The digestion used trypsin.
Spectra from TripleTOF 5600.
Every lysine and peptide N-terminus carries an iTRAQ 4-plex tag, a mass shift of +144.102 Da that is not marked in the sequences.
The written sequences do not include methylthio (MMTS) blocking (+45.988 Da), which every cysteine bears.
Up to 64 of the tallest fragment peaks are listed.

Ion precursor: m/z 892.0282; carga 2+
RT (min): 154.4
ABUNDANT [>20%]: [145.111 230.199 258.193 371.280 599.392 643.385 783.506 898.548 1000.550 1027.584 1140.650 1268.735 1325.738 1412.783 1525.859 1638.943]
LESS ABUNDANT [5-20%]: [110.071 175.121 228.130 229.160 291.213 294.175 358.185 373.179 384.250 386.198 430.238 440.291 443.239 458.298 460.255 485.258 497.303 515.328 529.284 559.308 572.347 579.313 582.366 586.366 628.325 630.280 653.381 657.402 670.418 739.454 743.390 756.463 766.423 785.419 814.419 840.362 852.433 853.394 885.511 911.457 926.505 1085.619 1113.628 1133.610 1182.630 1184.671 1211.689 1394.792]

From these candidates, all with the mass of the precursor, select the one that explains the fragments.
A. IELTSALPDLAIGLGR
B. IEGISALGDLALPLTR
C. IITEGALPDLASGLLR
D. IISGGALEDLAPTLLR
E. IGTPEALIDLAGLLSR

D; IISGGALEDLAPTLLR. Matched b and y ions by option: 6 for A, 12 for B, 6 for C, 22 for D and 3 for E.

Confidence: almost certain
Fragment matches: y1 at 175.121; a1 at 230.199; b1 at 258.193; b2 at 371.280; b3-H2O at 440.291; b4 at 515.328; b5 at 572.347; y5-NH3 at 582.366; y5 at 599.392; b6 at 643.385; y6 at 670.418; b7 at 756.463; y7 at 783.506; b8 at 885.511; y8 at 898.548; b9 at 1000.550; y9 at 1027.584; b10 at 1113.628; y10 at 1140.650; b11 at 1184.671; y11 at 1211.689; y12 at 1268.735; y13 at 1325.738; y14-H2O at 1394.792; y14 at 1412.783; y15 at 1525.859